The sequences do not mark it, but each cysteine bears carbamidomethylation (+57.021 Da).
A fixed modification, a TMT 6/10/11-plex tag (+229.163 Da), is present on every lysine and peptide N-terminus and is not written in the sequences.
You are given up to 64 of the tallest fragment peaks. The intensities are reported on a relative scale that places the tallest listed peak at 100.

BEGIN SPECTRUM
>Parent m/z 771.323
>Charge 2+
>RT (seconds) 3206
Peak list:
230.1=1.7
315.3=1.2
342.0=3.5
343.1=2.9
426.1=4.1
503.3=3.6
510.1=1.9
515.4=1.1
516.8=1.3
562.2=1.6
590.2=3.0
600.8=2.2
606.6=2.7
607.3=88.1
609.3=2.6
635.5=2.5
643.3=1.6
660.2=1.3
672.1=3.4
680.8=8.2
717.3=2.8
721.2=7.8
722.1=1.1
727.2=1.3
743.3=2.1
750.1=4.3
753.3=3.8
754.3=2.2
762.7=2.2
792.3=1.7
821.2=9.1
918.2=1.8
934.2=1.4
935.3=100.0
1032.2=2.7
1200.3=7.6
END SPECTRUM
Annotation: 342.0 y2 +CY; 510.1 y4 +PA; 607.3 y5 +P; 721.2 y6 +N; 750.1 b4; 821.2 b5 +A; 935.3 b6 +N; 1200.3 b9 +PPA; 680.8 b10 2+ +C
Proposed peptide: CCAEANPPACY
Estimated probability: 0.99
Next best: none in contention
Modifications: only the fixed ones; Molecular formula: C60[13C]4H97N16[15N]O21S3; Monoisotopic mass: 1540.6312 Da; Explained intensity: 79%; Bond coverage: 6 of 10; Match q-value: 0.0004; Protein: Albumin (Alb, P07724); Residues: 384-394

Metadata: Species sampled: Mus musculus. Jejunal tissue lysed by bead-beating, trypsin digested, TMT 6-plex labelled, C18 nanoLC 120 min gradient, Orbitrap Fusion Lumos with MS2 and MS3 (SPS) acquisition. Sample conditions: material: jejunal tissue. The digestion used trypsin. How were the spectra acquired? On Orbitrap Fusion Lumos, using CID. Expect fragment mass errors of up to 0.5 m/z.